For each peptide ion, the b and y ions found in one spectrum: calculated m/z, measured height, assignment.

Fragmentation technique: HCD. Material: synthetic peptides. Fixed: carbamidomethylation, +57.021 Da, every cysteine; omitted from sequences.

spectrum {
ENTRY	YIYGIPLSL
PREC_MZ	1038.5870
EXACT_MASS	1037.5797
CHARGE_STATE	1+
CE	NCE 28
No.,Ion m/z,Int.,Ion
1,132.102,1,y1
2,219.134,6,y2
3,277.155,12,b2
4,332.218,3,y3
5,429.271,100,y4
6,440.218,4,b3
7,497.239,51,b4
8,542.355,3,y5
9,599.376,1,y6
10,610.324,11,b5
11,707.376,4,b6
12,762.440,2,y7
13,820.460,1,b7
14,907.492,1,b8
}

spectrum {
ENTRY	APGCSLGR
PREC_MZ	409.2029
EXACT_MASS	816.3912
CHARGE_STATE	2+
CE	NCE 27
No.,Ion m/z,Int.,Ion
1,169.097,7,b2
2,175.119,7,y1
3,226.119,1,b3
4,232.140,2,y2
5,373.684,100,y7 2+
6,432.257,8,y4
7,592.287,8,y5
8,649.309,36,y6
9,746.361,7,y7
}

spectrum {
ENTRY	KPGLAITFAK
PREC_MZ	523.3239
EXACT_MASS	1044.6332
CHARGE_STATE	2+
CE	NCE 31
No.,Ion m/z,Int.,Ion
1,147.113,25,y1
2,218.150,15,y2
3,226.155,12,b2
4,341.218,1,b7 2+
5,365.218,5,y3
6,396.261,3,b4
7,459.276,55,y9 2+
8,466.266,13,y4
9,579.350,8,y5
10,580.382,5,b6
11,650.387,14,y6
12,681.429,8,b7
13,763.471,7,y7
14,820.493,39,y8
15,828.498,15,b8
16,899.535,21,b9
17,917.545,100,y9
}

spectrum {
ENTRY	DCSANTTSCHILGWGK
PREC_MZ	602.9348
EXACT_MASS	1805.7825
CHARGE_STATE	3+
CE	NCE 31
No.,Ion m/z,Int.,Ion
1,147.113,42,y1
2,204.134,83,y2
3,276.065,86,b2
4,363.097,11,b3
5,390.214,29,y3
6,405.735,9,y7 2+
7,447.235,85,y4
8,485.750,12,y8 2+
9,529.266,34,y9 2+
10,560.319,74,y5
11,579.790,55,y10 2+
12,630.314,57,y11 2+
13,673.403,34,y6
14,687.335,80,y12 2+
15,722.854,53,y13 2+
16,766.370,100,y14 2+
17,810.462,33,y7
18,970.493,25,y8
19,1057.525,55,y9
20,1158.572,48,y10
21,1259.620,14,y11
}

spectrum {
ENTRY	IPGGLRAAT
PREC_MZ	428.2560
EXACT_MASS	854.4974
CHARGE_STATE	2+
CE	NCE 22
No.,Ion m/z,Int.,Ion
1,120.066,1,y1
2,191.103,1,y2
3,211.144,4,b2
4,268.166,1,b3
5,323.188,1,y7 2+
6,325.187,1,b4
7,368.727,2,b8 2+
8,371.714,100,y8 2+
9,418.241,1,y4
10,531.325,1,y5
11,588.346,1,y6
12,645.368,14,y7
13,665.409,1,b7
14,736.446,1,b8
15,742.421,13,y8
}

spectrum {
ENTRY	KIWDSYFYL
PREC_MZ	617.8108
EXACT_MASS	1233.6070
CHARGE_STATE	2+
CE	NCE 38
No.,Ion m/z,Int.,Ion
1,132.102,100,y1
2,242.186,10,b2
3,295.165,88,y2
4,428.266,16,b3
5,543.293,25,b4
6,630.325,23,b5
7,793.388,66,b6
8,940.456,33,b7
}